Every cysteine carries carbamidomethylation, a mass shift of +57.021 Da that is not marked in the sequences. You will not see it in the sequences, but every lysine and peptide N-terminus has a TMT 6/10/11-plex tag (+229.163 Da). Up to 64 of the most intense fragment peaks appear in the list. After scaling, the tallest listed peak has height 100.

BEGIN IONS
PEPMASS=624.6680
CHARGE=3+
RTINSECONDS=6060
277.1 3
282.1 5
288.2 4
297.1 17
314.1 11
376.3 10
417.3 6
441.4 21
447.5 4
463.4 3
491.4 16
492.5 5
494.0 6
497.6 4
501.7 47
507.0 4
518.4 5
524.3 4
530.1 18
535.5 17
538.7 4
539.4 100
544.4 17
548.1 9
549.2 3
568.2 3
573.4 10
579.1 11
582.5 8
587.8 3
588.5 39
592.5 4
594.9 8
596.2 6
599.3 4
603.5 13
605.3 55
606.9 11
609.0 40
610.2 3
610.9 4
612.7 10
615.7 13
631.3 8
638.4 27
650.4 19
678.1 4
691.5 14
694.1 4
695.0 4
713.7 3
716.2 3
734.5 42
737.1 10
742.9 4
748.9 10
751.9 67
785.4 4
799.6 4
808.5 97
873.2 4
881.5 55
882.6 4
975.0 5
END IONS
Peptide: H(ox)VLFEDTFFDK, 35%
Annotated peaks:
- y_1, 376.3
- y_2, 491.4
- y_2 iso1, 492.5
- b_6 2+, 494.0
- y_6 2+, 501.7
- b_7-H2O 2+, 535.5
- b_7 2+, 544.4
- b_8-H2O 2+, 609.0
- y_3, 638.4
- b_9 2+, 691.5
- b_10 2+, 748.9
- y_4, 785.4

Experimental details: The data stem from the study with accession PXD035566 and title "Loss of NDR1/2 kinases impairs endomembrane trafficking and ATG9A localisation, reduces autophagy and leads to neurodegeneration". The sample was sourced from Mus musculus. Sample conditions: strain: C57BL/6J background; material: hippocampus; time: postnatal day 20; extract: total proteome (phospho-enrichment flow-through), high-pH reversed-phase fraction; tmt mix: 5 control and 5 Ndr1/2 double knockout hippocampi; fraction: high-pH fraction 4. The peptides come from proteins digested with trypsin. MS instrument: Orbitrap Eclipse | fragmentation: CID. Fragment m/z values are accurate only to about 0.5.